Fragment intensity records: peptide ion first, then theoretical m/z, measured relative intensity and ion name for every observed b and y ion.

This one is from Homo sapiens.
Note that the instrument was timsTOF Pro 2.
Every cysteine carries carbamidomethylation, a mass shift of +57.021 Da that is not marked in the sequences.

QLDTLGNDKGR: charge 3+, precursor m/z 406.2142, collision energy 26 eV
	360.2354 = 84.2 y3
	430.7329 = 100.0 y8^2
	458.2245 = 44.6 b4
	475.2623 = 30.7 y4
	488.2463 = 100.0 y9^2
	589.3052 = 55.5 y5
	628.3301 = 27.7 b6
	646.3267 = 95.1 y6
	759.4108 = 58.4 y7
	860.4584 = 48.5 y8
	975.4854 = 28.7 y9
	985.4949 = 29.7 b9

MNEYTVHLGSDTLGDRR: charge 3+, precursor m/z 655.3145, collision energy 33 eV
	331.2201 = 28.5 y2
	375.1333 = 26.5 b3
	488.7440 = 39.7 y9^2
	545.2860 = 68.2 y10^2
	613.8154 = 100.0 y11^2
	639.2443 = 37.1 b5
	663.3497 = 21.2 y12^2
	713.8735 = 63.6 y13^2
	717.4002 = 27.8 y6
	795.4052 = 66.9 y14^2
	859.9265 = 51.0 y15^2
	916.9479 = 49.0 y16^2
	976.4807 = 35.1 y9
	988.4557 = 45.0 b8
	1089.5647 = 25.2 y10

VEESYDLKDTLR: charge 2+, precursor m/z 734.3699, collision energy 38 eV
	229.1183 = 49.1 b2
	358.1609 = 29.9 b3
	389.2507 = 36.5 y3
	445.1929 = 51.5 b4
	504.2776 = 56.3 y4
	632.3726 = 71.2 y5
	723.2832 = 34.7 b6
	745.4567 = 100.0 y6
	836.3672 = 30.5 b7
	860.4836 = 23.4 y7
	964.4622 = 22.8 b8
	1023.5469 = 46.1 y8
	1079.4891 = 23.4 b9
	1110.5790 = 37.1 y9
	1239.6216 = 18.6 y10
	1293.6208 = 31.1 b11

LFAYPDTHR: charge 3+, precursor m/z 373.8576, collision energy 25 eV
	261.1598 = 19.7 b2
	312.1779 = 20.2 y2
	313.1562 = 27.5 y5^2
	413.2256 = 66.5 y3
	528.2525 = 100.0 y4
	625.3052 = 52.3 y5
	788.3686 = 61.9 y6
	859.4057 = 25.7 y7

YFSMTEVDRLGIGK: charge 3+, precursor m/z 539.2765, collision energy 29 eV
	317.2183 = 16.0 y3
	398.1711 = 80.8 b3
	544.3090 = 64.0 y10^2
	609.8292 = 100.0 y11^2
	643.4250 = 42.4 y6
	653.3452 = 80.0 y12^2
	726.8794 = 72.8 y13^2
	758.4519 = 52.8 y7
	857.5203 = 20.0 y8
	986.5629 = 70.4 y9
	1087.6106 = 27.2 y10
	1242.5824 = 20.8 b10

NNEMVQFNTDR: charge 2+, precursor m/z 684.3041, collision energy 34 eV
	229.0931 = 32.2 b2
	358.1357 = 25.2 b3
	391.1936 = 22.7 y3
	489.1762 = 28.5 b4
	505.2365 = 21.9 y4
	588.2446 = 32.2 b5
	652.3049 = 67.8 y5
	716.3032 = 25.2 b6
	780.3635 = 46.7 y6
	879.4319 = 100.0 y7
	1010.4724 = 52.5 y8
	1139.5150 = 21.5 y9